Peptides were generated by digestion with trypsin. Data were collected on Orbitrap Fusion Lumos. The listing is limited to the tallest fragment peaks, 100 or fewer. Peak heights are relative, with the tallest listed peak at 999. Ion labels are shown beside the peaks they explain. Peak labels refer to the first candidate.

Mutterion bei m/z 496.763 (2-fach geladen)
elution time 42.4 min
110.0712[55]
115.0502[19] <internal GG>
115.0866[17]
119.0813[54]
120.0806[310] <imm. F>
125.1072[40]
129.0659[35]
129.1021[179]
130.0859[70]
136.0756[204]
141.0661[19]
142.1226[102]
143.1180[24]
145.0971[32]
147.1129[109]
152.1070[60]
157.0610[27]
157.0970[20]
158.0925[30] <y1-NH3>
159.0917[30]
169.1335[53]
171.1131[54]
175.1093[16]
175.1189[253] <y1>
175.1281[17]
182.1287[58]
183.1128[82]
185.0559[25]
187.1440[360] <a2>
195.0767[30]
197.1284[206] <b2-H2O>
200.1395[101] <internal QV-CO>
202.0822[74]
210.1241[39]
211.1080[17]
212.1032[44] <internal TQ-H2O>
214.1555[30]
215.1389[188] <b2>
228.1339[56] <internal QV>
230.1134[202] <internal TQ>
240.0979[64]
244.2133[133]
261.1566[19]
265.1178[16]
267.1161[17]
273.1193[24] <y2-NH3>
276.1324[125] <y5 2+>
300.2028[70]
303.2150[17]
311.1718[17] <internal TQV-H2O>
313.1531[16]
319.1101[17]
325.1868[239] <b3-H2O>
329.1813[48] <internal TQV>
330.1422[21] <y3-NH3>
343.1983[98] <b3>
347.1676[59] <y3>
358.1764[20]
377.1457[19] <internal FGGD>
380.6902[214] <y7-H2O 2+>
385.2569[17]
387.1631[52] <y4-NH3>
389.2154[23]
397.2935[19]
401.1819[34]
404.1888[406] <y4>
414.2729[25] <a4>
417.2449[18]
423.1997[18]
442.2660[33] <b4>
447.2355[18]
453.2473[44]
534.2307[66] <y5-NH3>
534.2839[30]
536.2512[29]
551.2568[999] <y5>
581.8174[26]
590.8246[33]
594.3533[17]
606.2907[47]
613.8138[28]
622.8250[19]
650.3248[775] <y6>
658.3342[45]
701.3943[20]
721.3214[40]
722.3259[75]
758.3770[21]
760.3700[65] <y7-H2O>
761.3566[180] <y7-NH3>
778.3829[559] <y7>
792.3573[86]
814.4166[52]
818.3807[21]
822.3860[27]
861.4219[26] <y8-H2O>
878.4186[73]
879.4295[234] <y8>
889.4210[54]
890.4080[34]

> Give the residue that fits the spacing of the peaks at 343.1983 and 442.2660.
Observed difference: 99.0677. Matching residue: valine (V). Residue mass: 99.0684.

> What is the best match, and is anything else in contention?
{"LTQVFGGDR": 0.99}

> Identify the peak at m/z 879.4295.
At m/z 879.4295 the ion is y8, which denotes the last 8 residues (TQVFGGDR), charge 1+.

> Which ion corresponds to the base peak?
m/z 551.2568 is assigned as y5, that is, the last 5 residues (FGGDR), charge 1+.

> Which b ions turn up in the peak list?
b2, b3 and b4.

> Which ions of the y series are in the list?
y1, y3, y4, y5, y6, y7 and y8.